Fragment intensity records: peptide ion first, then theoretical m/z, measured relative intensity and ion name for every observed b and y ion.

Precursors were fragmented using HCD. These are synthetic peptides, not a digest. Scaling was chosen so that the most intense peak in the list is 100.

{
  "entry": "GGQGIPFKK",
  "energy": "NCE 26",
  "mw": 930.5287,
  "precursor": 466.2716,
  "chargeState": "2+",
  "mz": [115.050, 147.113, 243.109, 260.168, 275.208, 300.130, 345.221, 409.250, 413.214, 422.276, 437.761, 510.267, 519.329, 632.413, 689.434, 785.430, 817.493],
  "intensity": [9, 11, 11, 1, 9, 22, 1, 12, 8, 4, 10, 1, 100, 8, 52, 1, 2],
  "ann": ["b2+", "y1+", "b3+", "y4++", "y2+", "b4+", "y6++", "y7++", "b5+", "y3+", "y8++", "b6+", "y4+", "y5+", "y6+", "b8+", "y7+"]
}

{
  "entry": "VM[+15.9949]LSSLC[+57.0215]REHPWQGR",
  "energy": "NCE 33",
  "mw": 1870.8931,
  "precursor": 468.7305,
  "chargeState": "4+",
  "mz": [175.119, 232.140, 247.111, 322.169, 360.195, 360.199, 390.699, 410.530, 475.898, 504.908, 504.909, 533.271, 534.259, 542.604, 546.278, 591.615, 613.286, 615.292, 643.331, 669.828, 713.344, 756.858, 756.860, 780.390, 813.402],
  "intensity": [19, 14, 12, 81, 38, 38, 2, 2, 8, 21, 21, 10, 3, 29, 55, 8, 14, 3, 47, 10, 42, 100, 100, 5, 13],
  "ann": ["y1+", "y2+", "b2+", "y5++", "b3+", "y3+", "y6++", "b10+++", "y11+++", "b12+++", "y12+++", "y8++", "b5+", "y13+++", "y4+", "y14+++", "y9++", "b10++", "y5+", "y10++", "y11++", "b12++", "y12++", "y6+", "y13++"]
}

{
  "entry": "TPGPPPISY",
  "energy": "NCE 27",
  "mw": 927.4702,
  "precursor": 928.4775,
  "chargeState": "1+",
  "mz": [199.108, 256.129, 269.113, 353.182, 450.235, 479.250, 547.287, 576.303, 660.372, 673.356, 730.377, 747.404, 827.430],
  "intensity": [3, 4, 1, 11, 6, 7, 1, 100, 17, 83, 79, 10, 24],
  "ann": ["b2+", "b3+", "y2+", "b4+", "b5+", "y4+", "b6+", "y5+", "b7+", "y6+", "y7+", "b8+", "y8+"]
}

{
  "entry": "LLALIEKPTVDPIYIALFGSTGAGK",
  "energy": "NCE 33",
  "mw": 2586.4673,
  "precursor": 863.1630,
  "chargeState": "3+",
  "mz": [147.113, 204.134, 227.175, 275.171, 298.213, 332.193, 362.685, 411.297, 419.227, 433.241, 520.273, 524.381, 577.294, 597.361, 645.887, 653.423, 697.888, 702.429, 724.362, 781.518, 783.961, 837.446, 840.503, 876.021, 903.985, 908.484, 968.033, 1021.568, 1078.687, 1089.096, 1128.648, 1181.157, 1184.631, 1193.714, 1290.767, 1297.715, 1394.768, 1403.851, 1509.795, 1566.914, 1806.964],
  "intensity": [6, 27, 55, 16, 75, 33, 2, 53, 1, 23, 29, 27, 100, 16, 56, 15, 1, 24, 92, 9, 17, 56, 5, 2, 2, 68, 1, 27, 10, 2, 2, 2, 26, 36, 2, 1, 6, 20, 2, 5, 2],
  "ann": ["y1+", "y2+", "b2+", "y3+", "b3+", "y4+", "y8++", "b4+", "y9++", "y5+", "y6+", "b5+", "y7+", "b11++", "b12++", "b6+", "y14++", "b13++", "y8+", "b7+", "b14++", "y9+", "b15++", "b16++", "y18++", "y10+", "y19++", "y11+", "b10+", "y21++", "b21++", "y23++", "y12+", "b11+", "b12+", "y13+", "y14+", "b13+", "y15+", "b14+", "y18+"]
}

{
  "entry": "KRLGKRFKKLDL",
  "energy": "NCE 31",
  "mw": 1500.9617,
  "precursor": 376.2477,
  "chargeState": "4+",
  "mz": [132.102, 247.129, 285.203, 338.894, 381.593, 419.287, 443.790, 455.309, 457.630, 458.630, 460.290, 488.308, 507.838, 552.848, 571.885, 609.390, 628.427],
  "intensity": [87, 41, 5, 9, 16, 49, 29, 8, 44, 100, 7, 6, 96, 26, 50, 11, 12],
  "ann": ["y1+", "y2+", "b2+", "b8+++", "b9+++", "b10+++", "b7++", "b4+", "b11+++", "y11+++", "y7++", "y4+", "b8++", "y9++", "b9++", "y10++", "b10++"]
}

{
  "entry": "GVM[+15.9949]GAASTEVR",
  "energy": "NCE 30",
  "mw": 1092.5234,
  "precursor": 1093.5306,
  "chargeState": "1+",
  "mz": [175.119, 274.187, 432.191, 504.278, 790.405],
  "intensity": [68, 100, 12, 14, 20],
  "ann": ["y1+", "y2+", "b5+", "y4+", "y8+"]
}

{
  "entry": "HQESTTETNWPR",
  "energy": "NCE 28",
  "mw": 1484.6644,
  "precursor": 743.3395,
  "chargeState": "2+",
  "mz": [175.119, 266.125, 272.172, 395.167, 458.251, 673.342, 674.810, 802.384, 813.337, 903.432, 1004.480, 1091.512, 1220.554, 1348.613],
  "intensity": [17, 89, 23, 13, 15, 23, 13, 13, 14, 16, 16, 59, 100, 53],
  "ann": ["y1+", "b2+", "y2+", "b3+", "y3+", "y5+", "y11++", "y6+", "b7+", "y7+", "y8+", "y9+", "y10+", "y11+"]
}

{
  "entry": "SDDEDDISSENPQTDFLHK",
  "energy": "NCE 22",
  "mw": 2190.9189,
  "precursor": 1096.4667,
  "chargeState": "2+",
  "mz": [284.172, 544.324, 677.190, 790.274, 815.889, 873.402, 877.306, 937.924, 985.510, 995.437, 1023.414, 1093.380, 1099.553, 1207.423, 1228.596, 1315.628, 1402.660, 1630.771, 1648.609],
  "intensity": [14, 40, 30, 47, 33, 12, 14, 44, 85, 77, 10, 9, 61, 11, 13, 50, 100, 13, 14],
  "ann": ["y2+", "y4+", "b6+", "b7+", "y14++", "y15++", "b8+", "y16++", "y8+", "y17++", "b18++", "b10+", "y9+", "b11+", "y10+", "y11+", "y12+", "y14+", "b15+"]
}

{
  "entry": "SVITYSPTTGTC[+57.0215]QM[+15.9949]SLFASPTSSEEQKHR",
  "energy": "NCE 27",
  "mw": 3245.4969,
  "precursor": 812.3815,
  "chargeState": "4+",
  "mz": [175.119, 187.108, 300.192, 312.178, 401.239, 429.209, 564.303, 599.794, 643.310, 651.335, 678.829, 697.374, 713.658, 747.341, 752.363, 800.030, 808.905, 826.417, 849.435, 852.421, 866.064, 895.074, 913.449, 925.939, 989.968, 1000.481, 1020.806, 1069.983, 1101.528, 1120.507, 1149.018, 1198.581, 1199.542, 1250.066, 1285.613, 1298.592, 1342.108, 1356.650],
  "intensity": [18, 44, 22, 10, 23, 5, 9, 44, 34, 15, 40, 8, 7, 9, 87, 11, 26, 5, 14, 50, 100, 48, 12, 30, 21, 8, 10, 12, 5, 6, 13, 27, 19, 8, 9, 17, 8, 9],
  "ann": ["y1+", "b2+", "b3+", "y2+", "b4+", "y11+++", "b5+", "y10++", "y11++", "b6+", "y12++", "y5+", "y18+++", "y19+++", "y13++", "y21+++", "y14++", "y6+", "b8+", "y15++", "y23+++", "y24+++", "y7+", "y16++", "y17++", "y8+", "y27+++", "y18++", "y9+", "y19++", "y20++", "y10+", "y21++", "y22++", "y11+", "y23++", "y24++", "y12+"]
}

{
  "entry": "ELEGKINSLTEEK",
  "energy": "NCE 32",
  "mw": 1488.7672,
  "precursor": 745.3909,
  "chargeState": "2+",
  "mz": [147.113, 243.134, 276.155, 372.177, 405.198, 429.198, 506.246, 531.295, 557.293, 559.806, 619.330, 624.328, 670.377, 672.338, 680.870, 706.362, 784.420, 820.405, 871.452, 933.489, 984.536, 1061.584, 1085.584, 1118.605, 1214.626, 1247.648, 1343.669],
  "intensity": [30, 38, 48, 15, 18, 3, 40, 10, 9, 42, 15, 43, 21, 1, 26, 32, 5, 83, 6, 100, 5, 17, 5, 62, 9, 36, 4],
  "ann": ["y1+", "b2+", "y2+", "b3+", "y3+", "b4+", "y4+", "y9++", "b5+", "y10++", "y5+", "y11++", "b6+", "b12++", "y12++", "y6+", "b7+", "y7+", "b8+", "y8+", "b9+", "y9+", "b10+", "y10+", "b11+", "y11+", "b12+"]
}

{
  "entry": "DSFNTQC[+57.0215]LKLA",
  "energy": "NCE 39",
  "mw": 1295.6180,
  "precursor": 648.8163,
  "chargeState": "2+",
  "mz": [203.066, 203.139, 331.234, 444.318, 464.178, 565.225, 604.349, 693.284, 732.407, 833.455, 947.498],
  "intensity": [51, 85, 100, 17, 11, 20, 25, 7, 9, 20, 18],
  "ann": ["b2+", "y2+", "y3+", "y4+", "b4+", "b5+", "y5+", "b6+", "y6+", "y7+", "y8+"]
}

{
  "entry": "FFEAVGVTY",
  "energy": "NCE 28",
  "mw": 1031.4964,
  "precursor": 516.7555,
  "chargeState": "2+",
  "mz": [182.081, 283.129, 295.144, 424.187, 439.219, 495.224, 594.292, 651.314, 738.367, 750.382, 851.430],
  "intensity": [100, 71, 9, 8, 3, 23, 7, 27, 5, 7, 7],
  "ann": ["y1+", "y2+", "b2+", "b3+", "y4+", "b4+", "b5+", "b6+", "y7+", "b7+", "b8+"]
}

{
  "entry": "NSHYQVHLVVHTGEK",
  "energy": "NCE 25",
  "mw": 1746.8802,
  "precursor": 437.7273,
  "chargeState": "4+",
  "mz": [147.113, 202.082, 217.616, 286.145, 339.141, 340.526, 434.225, 438.895, 441.756, 470.589, 490.241, 491.585, 510.285, 516.276, 534.599, 539.775, 545.286, 559.819, 571.283, 589.309, 630.263, 670.352, 705.380, 729.331, 769.420, 882.504],
  "intensity": [38, 19, 6, 8, 4, 16, 90, 15, 17, 38, 19, 6, 62, 100, 30, 39, 38, 9, 17, 28, 14, 29, 19, 6, 20, 11],
  "ann": ["y1+", "b2+", "y4++", "y5++", "b3+", "y9+++", "y4+", "b11+++", "y8++", "y12+++", "b8++", "b13+++", "y9++", "y13+++", "b14+++", "b9++", "y14+++", "y10++", "y5+", "b10++", "b5+", "y6+", "y12++", "b6+", "y7+", "y8+"]
}